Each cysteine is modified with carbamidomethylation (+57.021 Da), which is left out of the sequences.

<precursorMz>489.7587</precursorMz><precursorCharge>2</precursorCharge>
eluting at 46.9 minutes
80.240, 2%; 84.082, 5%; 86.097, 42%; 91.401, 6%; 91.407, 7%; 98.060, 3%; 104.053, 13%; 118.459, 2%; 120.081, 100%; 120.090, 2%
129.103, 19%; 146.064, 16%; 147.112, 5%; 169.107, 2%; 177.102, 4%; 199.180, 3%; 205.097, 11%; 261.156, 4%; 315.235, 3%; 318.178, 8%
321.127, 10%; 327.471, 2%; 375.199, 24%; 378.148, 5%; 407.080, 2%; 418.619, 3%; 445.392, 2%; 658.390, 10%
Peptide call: (ac)-MFGIIGGNK
Certainty: favoured, 70%
Other possibilities: (ac)-MFGILGGNK (outside chance, 30%)
Fragment assignments (best match):
84.082 K-NH3 immonium
86.097 L/I immonium
104.053 M immonium
120.081 F immonium
129.103 y1-H2O
146.064 a1
147.112 y1
177.102 internal FG-CO
205.097 internal FG
261.156 y2
318.178 y3
321.127 b2
375.199 y4
378.148 b3
658.390 y7

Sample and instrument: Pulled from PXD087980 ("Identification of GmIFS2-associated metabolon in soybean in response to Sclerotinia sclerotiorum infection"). The biological source of the sample is Glycine max. Conditions of this sample: strain: Williams 82; material: stem; genotype: GmIFS2-YFP transgenic; treatment: Sclerotinia sclerotiorum infection; extract: anti-GFP co-immunoprecipitation. Digestion of the proteins employed trypsin. The instrument in this experiment was Q Exactive.